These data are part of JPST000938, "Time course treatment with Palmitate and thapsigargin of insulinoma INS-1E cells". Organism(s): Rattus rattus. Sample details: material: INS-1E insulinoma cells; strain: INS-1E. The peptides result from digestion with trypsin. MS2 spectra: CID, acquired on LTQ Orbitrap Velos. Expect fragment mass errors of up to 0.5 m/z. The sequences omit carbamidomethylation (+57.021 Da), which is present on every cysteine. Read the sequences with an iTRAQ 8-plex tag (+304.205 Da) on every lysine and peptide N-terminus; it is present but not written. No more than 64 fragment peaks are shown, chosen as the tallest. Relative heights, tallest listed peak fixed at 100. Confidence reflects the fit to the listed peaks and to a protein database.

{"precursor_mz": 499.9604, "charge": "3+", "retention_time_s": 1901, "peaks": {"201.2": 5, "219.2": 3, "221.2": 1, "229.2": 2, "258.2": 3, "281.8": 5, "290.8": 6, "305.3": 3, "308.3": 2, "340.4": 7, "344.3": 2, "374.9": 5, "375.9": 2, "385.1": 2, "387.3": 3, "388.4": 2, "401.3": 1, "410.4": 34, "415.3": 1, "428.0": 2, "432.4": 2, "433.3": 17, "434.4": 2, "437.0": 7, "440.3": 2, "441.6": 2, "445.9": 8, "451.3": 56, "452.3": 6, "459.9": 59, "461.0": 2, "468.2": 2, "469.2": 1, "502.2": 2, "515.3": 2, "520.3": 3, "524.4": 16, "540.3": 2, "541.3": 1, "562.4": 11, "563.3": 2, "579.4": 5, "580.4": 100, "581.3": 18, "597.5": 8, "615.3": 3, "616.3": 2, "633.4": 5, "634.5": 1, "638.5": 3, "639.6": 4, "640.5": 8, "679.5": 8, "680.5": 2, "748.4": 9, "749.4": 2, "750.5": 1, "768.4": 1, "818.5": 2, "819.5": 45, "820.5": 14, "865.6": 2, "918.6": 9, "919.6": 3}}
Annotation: y1 = 451.3; y2 = 580.4; y2(2+) = 290.8; y3 = 679.5; y3(2+) = 340.4; y5 = 865.6; b2 = 520.3; b3 = 633.4; b4 = 748.4; b4(2+) = 374.9; b5 = 819.5; b5(2+) = 410.4; b6 = 918.6; b6(2+) = 459.9; y2-H2O = 562.4; b7-H2O(2+) = 515.3; b1 or y5(2+) = 433.3; b7(2+) or y7-H2O(2+) = 524.4; y1 M+1 = 452.3; y2-H2O M+1 = 563.3; y2 M+1 = 581.3; b3 M+1 = 634.5; y3 M+1 = 680.5; b4 M+1 = 749.4; b5 M+1 = 820.5; b6 M+1 = 919.6
Interpretation: QSLDAVEK
Match probability: 0.99
PTMs: only the fixed ones | Calculated monoisotopic mass: 1496.8660 Da | Share of listed intensity explained: 80% | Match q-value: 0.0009 | Protein match: Carnitine O-palmitoyltransferase 1, liver isoform (Cpt1a, P32198) | Precursor neutral mass: 1496.859 Da